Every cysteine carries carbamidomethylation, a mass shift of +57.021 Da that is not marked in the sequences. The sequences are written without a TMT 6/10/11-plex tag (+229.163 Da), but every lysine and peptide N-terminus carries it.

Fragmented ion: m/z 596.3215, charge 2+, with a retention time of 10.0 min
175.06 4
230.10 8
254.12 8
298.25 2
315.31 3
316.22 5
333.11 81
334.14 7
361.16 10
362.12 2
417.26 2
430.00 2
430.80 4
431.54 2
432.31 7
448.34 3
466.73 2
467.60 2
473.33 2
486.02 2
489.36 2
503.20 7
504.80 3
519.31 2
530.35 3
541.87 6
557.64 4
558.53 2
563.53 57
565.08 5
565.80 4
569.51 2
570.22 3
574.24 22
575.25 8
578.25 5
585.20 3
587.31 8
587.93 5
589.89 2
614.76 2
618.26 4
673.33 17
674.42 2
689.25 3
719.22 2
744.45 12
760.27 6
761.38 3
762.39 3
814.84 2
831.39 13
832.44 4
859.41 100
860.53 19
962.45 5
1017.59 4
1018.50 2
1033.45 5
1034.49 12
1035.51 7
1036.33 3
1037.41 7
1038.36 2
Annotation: 175.06 (y1); 333.11 (y3); 361.16 (b1); 362.12 (b1 iso1); 432.31 (b2); 503.20 (b3); 574.24 (b4); 575.25 (b4 iso1); 587.31 (precursor-H2O²⁺); 618.26 (y6); 673.33 (b5); 674.42 (b5 iso1); 689.25 (y7); 744.45 (b6); 760.27 (y8); 761.38 (y8 iso1); 831.39 (y9); 832.44 (y9 iso1); 859.41 (b7); 860.53 (b7 iso1); 1017.59 (b9); 1018.50 (b9 iso1)
Likeliest peptide: MAAAVADGTR [confident, 99%]
Mods: only the fixed ones; Formula: C46[13C]4H87N14[15N]O16S; Precursor error: +0.3 ppm; Bond coverage: 8 of 9; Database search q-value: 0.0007; Residues the ladder does not order: G8-T9

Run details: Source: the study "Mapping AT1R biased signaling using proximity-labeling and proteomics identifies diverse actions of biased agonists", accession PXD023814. The sample is from Homo sapiens. The sample: material: cells (streptavidin-enriched proximity-labeled proteins); genotype: doxycycline-inducible AT1R-APEX overexpression; extract: biotin-streptavidin enrichment; method: TMT multiplexed labeling, Orbitrap. Digestion protease: trypsin. The fragmentation method was CID. Fragments were measured at unit resolution, so match them within 0.5 m/z.